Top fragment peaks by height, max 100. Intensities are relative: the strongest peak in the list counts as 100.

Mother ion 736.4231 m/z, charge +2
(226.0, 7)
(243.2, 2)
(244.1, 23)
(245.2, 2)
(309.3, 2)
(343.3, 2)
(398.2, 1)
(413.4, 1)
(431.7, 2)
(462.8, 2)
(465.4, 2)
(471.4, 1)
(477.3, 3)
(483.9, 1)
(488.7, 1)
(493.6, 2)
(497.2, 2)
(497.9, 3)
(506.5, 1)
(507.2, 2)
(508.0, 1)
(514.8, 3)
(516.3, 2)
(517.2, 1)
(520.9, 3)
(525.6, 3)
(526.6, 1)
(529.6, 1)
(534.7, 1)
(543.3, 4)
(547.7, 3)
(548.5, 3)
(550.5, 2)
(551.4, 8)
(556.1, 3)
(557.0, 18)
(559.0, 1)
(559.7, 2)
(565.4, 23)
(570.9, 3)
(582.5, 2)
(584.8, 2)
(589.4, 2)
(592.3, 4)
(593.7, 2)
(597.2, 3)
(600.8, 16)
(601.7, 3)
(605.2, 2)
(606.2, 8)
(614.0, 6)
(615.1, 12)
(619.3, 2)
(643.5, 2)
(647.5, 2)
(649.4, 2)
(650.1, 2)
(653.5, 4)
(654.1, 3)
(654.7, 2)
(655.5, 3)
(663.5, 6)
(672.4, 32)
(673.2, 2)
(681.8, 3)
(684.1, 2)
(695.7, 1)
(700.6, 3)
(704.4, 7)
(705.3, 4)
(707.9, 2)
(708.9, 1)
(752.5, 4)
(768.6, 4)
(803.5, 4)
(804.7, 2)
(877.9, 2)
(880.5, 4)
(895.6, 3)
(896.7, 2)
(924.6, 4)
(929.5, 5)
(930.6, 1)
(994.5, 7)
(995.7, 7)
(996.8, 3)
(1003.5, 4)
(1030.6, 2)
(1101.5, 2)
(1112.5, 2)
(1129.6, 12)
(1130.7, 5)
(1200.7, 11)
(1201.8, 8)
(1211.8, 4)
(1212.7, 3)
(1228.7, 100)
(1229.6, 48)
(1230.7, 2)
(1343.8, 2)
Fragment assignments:
ion	m/z
y2	244.1
y3	343.3
y8^2	462.8
b4	477.3
y5	543.3
b10^2	565.4
b11^2	615.1
y6-18	653.5
b6	704.4
b6 13C	705.3
y8	924.6
b8	929.5
b8 13C	930.6
y9	995.7
y9 13C	996.8
b10	1129.6
b10 13C	1130.7
a11	1200.7
b11	1228.7
b11 13C	1229.6
Candidate sequences:
1) AYNKARPQTVVPK 0.99
PTMs: none
Matched intensity: 51%
Bond coverage: 6 of 12
Cleavage: one end was not made by the enzyme
Residues the ladder does not order: A1-K4, P7-Q8, T9-V10, P12-K13

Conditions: The sample under study is from Schizosaccharomyces pombe OY26. The study compares proteases alternative to trypsin (elastase, AspN, GluC, chymotrypsin, proteinase K), alone or in sequential digestion with trypsin, for protein identification and sequence coverage in fission yeast whole cell lysates. The runs deposited here are replicate digests of one lysate with AspN or GluC. Experimental condition: strain: oy26; material: whole cell lysate; extract: in-gel digest with GluC. Proteolysis was carried out with Glu-C. Run on LTQ Orbitrap Elite, fragmented with CID. Low-resolution MS/MS; allow 0.5 m/z on fragment masses.